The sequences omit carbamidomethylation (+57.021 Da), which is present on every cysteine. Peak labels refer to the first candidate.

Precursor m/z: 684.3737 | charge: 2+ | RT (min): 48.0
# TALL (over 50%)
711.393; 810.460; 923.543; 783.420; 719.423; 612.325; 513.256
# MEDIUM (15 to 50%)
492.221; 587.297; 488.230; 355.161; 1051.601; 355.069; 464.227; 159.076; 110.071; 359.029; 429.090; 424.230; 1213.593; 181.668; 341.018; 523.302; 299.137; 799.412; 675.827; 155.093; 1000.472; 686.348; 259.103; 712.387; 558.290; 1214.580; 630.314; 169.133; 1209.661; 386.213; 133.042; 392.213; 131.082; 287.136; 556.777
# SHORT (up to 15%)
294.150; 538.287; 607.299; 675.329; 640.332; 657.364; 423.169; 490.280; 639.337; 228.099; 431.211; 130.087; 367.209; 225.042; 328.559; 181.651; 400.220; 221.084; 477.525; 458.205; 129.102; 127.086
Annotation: 513.256: y5; 612.325: y6; 711.393: y7; 810.460: y8; 923.543: y9; 1051.601: y10; 1209.661: y12; 159.076: b2; 558.290: b6; 657.364: b7; 228.099: b3-H2O; 299.137: b4-H2O; 640.332: b7-NH3; 131.082: a2; 287.136: int(SAQ); 400.220: int(SAQL); 110.071: imm H
Sequence: SASAQLVVVGSHGR
How sure: confident
Mass error: +0.8 ppm
Cleavages seen: 7 of 13
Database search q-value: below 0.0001
From protein: Universal stress protein Rv2005c (Rv2005c, P9WLN1)
Precursor neutral mass: 1366.733 Da
Residues whose order the peaks leave open: S1-A2, S3-A4, G10-R14

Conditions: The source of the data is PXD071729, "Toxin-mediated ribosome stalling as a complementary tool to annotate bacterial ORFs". Sample species: Mycobacterium tuberculosis H37Rv. Enzyme: trypsin. The instrument was Orbitrap Eclipse.